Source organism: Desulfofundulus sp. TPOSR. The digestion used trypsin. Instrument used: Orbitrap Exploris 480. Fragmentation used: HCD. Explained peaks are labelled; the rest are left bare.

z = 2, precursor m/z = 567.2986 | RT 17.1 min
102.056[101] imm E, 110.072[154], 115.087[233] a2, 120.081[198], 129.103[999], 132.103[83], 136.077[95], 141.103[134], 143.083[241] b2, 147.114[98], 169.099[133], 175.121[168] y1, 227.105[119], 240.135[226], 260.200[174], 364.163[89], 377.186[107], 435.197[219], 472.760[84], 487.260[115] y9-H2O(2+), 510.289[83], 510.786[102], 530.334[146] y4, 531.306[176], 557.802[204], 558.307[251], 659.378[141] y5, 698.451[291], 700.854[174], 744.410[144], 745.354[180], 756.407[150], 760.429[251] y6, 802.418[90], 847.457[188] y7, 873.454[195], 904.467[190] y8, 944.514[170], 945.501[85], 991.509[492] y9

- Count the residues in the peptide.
  Peptide length = 11 residues.

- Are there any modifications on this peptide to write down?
  Modifications to report: none.

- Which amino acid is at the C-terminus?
  Residue: arginine (R).

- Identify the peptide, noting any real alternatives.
  AASGSTEELLR
Certainty: very high, 99%

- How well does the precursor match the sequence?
  Computed m/z 567.2935, giving +9.0 ppm error.

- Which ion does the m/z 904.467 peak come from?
  The ion at m/z 904.467 is y8, corresponding to the last 8 residues (GSTEELLR), charge 1+.

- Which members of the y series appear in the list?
  y1, y4, y5, y6, y7, y8 and y9.

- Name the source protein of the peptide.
  Holliday junction branch migration complex subunit RuvA (ruvA, A0A1M6H725, Desulfofundulus thermosubterraneus), residues 182 to 192.